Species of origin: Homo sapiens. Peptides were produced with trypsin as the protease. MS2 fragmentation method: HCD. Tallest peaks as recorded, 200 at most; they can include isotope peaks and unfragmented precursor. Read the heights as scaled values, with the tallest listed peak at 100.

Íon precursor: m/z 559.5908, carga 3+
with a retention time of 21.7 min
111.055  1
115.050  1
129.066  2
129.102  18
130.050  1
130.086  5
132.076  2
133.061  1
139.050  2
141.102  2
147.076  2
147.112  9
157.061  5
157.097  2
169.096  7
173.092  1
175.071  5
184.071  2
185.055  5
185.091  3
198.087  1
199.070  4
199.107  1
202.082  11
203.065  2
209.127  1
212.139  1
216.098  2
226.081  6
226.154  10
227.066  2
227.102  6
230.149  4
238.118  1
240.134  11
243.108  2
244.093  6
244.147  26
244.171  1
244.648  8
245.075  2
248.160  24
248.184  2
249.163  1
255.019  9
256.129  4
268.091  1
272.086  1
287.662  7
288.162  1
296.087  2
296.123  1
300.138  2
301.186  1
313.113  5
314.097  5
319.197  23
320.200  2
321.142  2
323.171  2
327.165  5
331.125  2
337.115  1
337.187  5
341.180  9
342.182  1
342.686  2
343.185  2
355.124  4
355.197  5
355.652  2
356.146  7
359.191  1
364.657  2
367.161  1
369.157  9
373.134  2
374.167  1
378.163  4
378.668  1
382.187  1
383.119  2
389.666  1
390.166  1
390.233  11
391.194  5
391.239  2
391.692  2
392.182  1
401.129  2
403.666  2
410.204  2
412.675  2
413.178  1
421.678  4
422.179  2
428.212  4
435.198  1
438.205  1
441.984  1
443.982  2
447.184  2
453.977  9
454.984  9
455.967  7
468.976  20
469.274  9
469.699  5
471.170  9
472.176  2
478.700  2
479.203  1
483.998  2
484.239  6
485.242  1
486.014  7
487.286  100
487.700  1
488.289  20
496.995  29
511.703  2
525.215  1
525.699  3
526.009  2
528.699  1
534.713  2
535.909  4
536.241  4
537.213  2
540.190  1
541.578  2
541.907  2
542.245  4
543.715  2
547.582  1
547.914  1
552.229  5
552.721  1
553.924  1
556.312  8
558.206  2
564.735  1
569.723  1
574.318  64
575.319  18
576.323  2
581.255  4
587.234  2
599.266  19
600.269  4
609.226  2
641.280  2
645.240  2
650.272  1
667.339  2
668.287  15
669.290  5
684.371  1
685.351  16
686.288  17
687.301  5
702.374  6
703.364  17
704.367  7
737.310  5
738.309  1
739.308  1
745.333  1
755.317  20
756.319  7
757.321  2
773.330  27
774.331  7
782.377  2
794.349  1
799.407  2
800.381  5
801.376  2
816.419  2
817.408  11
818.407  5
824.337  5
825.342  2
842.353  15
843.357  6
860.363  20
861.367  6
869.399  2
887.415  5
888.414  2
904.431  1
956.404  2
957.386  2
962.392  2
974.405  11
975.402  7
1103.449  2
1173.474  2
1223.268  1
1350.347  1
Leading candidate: KPEEDSSSNQ(+0.98)SPAATK
P(correct): 90%
Alternative assignments: KPEEDSSSN(+0.98)QSPAATK 5%
Positional isomers that this scan does not fully resolve.
Modifications: deamidation on Q10; Calculated monoisotopic mass: 1675.7537 Da; Matched intensity: 71%; Bond coverage: 13 of 15; From protein: Reticulon-1 (RTN1, Q16799); Position in protein: 553-568; Organism: Homo sapiens; Observed mass: 1675.751 Da
Peaks accounted for, taking the likeliest candidate: 129.10 is y(1)-H2O+; 130.09 is y(1)-NH3+; 147.08 is SS-CO internal; 147.11 is y(1)+; 157.06 is SS-H2O internal; 157.10 is SP-CO internal; 169.10 is b(3)-H2O++; 173.09 is AT internal; 175.07 is SS internal; 184.07 is SN-H2O internal; 185.06 is DS-H2O internal; 185.09 is SP internal; 199.11 is PE-CO internal; 202.08 is SN internal; 203.07 is DS internal; 209.13 is b(2)-NH3+; 216.10 is NQ(+0.98)-CO internal; 226.15 is b(2)+; 227.07 is ED-H2O internal; 227.10 is PE internal; 230.15 is y(2)-H2O+; 238.12 is SPA-H2O internal; 240.13 is PAA internal; 244.09 is NQ(+0.98) internal; 244.15 is y(5)++; 244.65 is y(5)++ isotope; 245.08 is ED internal; 248.16 is y(2)+; 249.16 is y(2)+ isotope; 256.13 is SPA internal; 287.66 is y(6)++; 288.16 is y(6)++ isotope; 300.14 is b(5)++; 301.19 is y(3)-H2O+; 313.11 is SNQ(+0.98)-H2O internal; 319.20 is y(3)+; 320.20 is y(3)+ isotope; 327.17 is SPAA internal; 331.13 is SNQ(+0.98) internal; 337.19 is b(3)-H2O+; 341.18 is PAAT internal; 342.18 is PAAT internal isotope; 355.20 is b(3)+; 356.15 is PEE internal; 378.16 is b(7)-H2O++; 378.67 is b(7)-H2O++ isotope; 390.23 is y(4)+; 391.24 is y(4)+ isotope; 421.68 is b(8)-H2O++; 422.18 is b(8)-H2O++ isotope; 469.27 is y(5)-H2O+; 471.17 is PEED internal; 472.18 is PEED internal isotope; 478.70 is b(9)-H2O++; 479.20 is b(9)-H2O++ isotope; 484.24 is b(4)+; 485.24 is b(4)+ isotope; 487.29 is y(5)+; 488.29 is y(5)+ isotope; 543.72 is b(10)-NH3++; 552.23 is b(10)++; 556.31 is y(6)-H2O+; 558.21 is PEEDS internal; 574.32 is y(6)+; 575.32 is y(6)+ isotope; 576.32 is y(6)+ 2nd isotope; 581.26 is b(5)-H2O+; 587.23 is b(11)-NH3++; 599.27 is b(5)+; 600.27 is b(5)+ isotope; 668.29 is b(6)-H2O+; 669.29 is b(6)-H2O+ isotope; 685.35 is y(7)-H2O+; 703.36 is y(7)+; 704.37 is y(7)+ isotope; 745.33 is a(7)+; 755.32 is b(7)-H2O+; 756.32 is b(7)-H2O+ isotope; 757.32 is b(7)-H2O+ 2nd isotope; 773.33 is b(7)+; 774.33 is b(7)+ isotope; 800.38 is y(8)-NH3+; 817.41 is y(8)+; 818.41 is y(8)+ isotope; 842.35 is b(8)-H2O+; 843.36 is b(8)-H2O+ isotope; 860.36 is b(8)+; 861.37 is b(8)+ isotope; 887.42 is y(9)-NH3+; 888.41 is y(9)-NH3+ isotope; 904.43 is y(9)+; 957.39 is b(9)-NH3+; 974.41 is b(9)+; 975.40 is b(9)+ isotope; 1103.45 is b(10)+